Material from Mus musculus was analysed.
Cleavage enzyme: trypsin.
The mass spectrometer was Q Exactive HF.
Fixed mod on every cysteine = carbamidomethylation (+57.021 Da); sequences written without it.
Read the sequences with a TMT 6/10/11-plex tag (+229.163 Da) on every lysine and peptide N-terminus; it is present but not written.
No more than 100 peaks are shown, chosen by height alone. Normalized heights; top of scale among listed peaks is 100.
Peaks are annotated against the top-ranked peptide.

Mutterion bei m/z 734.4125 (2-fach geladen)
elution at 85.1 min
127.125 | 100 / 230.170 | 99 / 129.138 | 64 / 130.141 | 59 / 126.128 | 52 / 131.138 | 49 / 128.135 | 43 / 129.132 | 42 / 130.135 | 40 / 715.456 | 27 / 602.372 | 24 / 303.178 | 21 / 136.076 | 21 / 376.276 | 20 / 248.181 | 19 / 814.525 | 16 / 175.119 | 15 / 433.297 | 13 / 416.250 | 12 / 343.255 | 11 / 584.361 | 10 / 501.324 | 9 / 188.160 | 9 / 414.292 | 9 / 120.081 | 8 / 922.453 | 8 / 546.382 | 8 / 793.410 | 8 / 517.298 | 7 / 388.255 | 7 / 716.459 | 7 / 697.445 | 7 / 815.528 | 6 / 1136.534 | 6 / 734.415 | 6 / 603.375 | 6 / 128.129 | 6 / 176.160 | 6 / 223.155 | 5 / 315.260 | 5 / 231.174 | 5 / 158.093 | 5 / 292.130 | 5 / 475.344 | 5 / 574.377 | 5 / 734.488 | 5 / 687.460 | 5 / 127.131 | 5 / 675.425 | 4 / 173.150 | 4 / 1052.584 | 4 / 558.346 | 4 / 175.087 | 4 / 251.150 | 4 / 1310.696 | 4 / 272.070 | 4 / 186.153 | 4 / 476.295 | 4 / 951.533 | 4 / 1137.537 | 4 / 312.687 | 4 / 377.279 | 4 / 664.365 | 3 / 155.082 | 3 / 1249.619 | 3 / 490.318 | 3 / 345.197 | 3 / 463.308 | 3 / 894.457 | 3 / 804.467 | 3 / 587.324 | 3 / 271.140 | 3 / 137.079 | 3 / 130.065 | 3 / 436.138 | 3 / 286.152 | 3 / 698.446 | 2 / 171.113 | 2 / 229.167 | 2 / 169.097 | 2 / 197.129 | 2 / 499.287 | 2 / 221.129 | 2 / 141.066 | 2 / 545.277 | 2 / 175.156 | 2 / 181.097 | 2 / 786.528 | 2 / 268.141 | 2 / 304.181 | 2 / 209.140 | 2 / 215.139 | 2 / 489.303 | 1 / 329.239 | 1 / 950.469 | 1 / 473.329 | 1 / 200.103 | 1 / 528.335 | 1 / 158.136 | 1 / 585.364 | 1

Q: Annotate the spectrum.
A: 127.125 [reporter ion]; 230.170 [cleaved tag]; 129.138 [reporter ion]; 130.141 [reporter ion]; 126.128 [reporter ion]; 131.138 [reporter ion]; 128.135 [reporter ion]; 129.132 [reporter ion]; 130.135 [reporter ion]; 376.276 [y1]; 433.297 [y2]; 416.250 [b1]; 120.081 [imm. F]; 922.453 [b5]; 546.382 [y3]; 793.410 [b4]; 517.298 [b2]; 388.255 [a1]; 734.415 [parent²⁺]; 128.129 [reporter ion]; 231.174 [cleaved tag iso1]; 127.131 [reporter ion]; 675.425 [y4]; 1052.584 [y7]; 951.533 [y6]; 377.279 [y1 iso1]; 664.365 [b3]; 894.457 [a5]; 804.467 [y5]; 499.287 [b2-H2O]; 489.303 [a2]

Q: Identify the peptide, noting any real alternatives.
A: WTFEELGK
Probability: 90%

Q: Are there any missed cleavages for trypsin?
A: No, none.

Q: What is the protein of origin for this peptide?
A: Acyl-coenzyme A synthetase ACSM5, mitochondrial (Acsm5, Q8BGA8), residues 89 to 96.

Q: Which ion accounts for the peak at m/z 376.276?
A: m/z 376.276 corresponds to y1, i.e. the last residue (K), charge 1+.